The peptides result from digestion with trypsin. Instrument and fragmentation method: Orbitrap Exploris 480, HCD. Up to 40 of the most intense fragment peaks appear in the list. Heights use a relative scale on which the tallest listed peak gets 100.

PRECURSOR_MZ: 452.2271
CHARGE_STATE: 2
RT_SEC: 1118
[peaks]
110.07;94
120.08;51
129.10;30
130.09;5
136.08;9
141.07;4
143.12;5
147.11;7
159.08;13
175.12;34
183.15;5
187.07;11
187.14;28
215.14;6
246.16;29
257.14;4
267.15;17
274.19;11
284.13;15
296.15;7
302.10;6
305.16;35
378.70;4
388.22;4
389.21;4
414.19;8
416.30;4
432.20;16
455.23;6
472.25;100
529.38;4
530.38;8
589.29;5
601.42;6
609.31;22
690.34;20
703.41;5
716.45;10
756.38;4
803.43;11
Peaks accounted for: y1+ +R (175.12) | y2+ +A (246.16) | y4+ +PE (472.25) | y5+ +H (609.31) | y5++ (305.16) | y6+ +F (756.38) | y6++ (378.70) | b3+ +FFH (432.20) | y4-NH3+ (455.23) | y5-H2O++ (296.15) | b3-H2O+ (414.19) | a2+ (267.15) | immonium H (110.07) | immonium F (120.08)
Interpretation: FFHPEAR (98%)
Calculated monoisotopic mass: 902.4399 Da; Cleavages seen: 5 of 6; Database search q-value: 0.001; Precursor neutral mass: 902.440 Da; Residues whose order the peaks leave open: P4-E5